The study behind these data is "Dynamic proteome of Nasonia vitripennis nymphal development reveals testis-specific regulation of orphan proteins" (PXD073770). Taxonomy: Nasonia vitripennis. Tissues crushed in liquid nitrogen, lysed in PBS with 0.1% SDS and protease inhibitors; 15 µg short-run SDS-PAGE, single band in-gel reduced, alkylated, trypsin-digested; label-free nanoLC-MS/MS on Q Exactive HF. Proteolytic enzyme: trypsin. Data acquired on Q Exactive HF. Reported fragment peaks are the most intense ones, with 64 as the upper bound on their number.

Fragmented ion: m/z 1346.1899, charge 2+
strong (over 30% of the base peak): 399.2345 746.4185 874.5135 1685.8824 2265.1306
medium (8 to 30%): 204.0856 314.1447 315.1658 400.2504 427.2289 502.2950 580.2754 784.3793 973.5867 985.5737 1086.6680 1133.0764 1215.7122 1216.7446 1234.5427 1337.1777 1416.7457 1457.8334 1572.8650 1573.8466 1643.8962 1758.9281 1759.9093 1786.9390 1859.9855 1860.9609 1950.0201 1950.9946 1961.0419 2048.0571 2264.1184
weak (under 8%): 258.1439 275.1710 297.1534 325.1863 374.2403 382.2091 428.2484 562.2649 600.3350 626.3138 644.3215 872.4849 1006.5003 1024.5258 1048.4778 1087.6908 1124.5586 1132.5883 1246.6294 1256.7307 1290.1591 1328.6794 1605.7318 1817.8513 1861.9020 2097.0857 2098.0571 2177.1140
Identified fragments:
  275.17 y2 +QK
  374.24 y3 +V
  502.30 y5 +GA
  746.42 y7 +PF
  874.51 y8 +K
  973.59 y9 +V
  1086.67 y10 +L
  1215.71 y11 +E
  1457.83 y13 +LE
  1572.87 y14 +D
  1643.90 y15 +A
  1758.93 y16 +D
  1859.99 y17 +T
  1961.04 y18 +T
  2048.06 y19 +S
  1024.53 y19^2
  2177.11 y20 +E
  2264.12 y21 +S
  315.17 b3 +ISN
  428.25 b4 +L
  644.32 b6 +SE
  1048.48 b10
  1234.54 b12 +AD
  1605.73 b15 +LEE
  1817.85 b17 +LV
  258.14 y2-17
  297.15 b3-18
  626.31 b6-18
  1337.18 p-18^2
Suggested sequence: ISNLSESTTDADLEELVKPFGAVQK, 0.99
Calculated monoisotopic mass: 2690.3651 Da
Matched intensity: 51%
Backbone bonds with an ion: 18 of 24
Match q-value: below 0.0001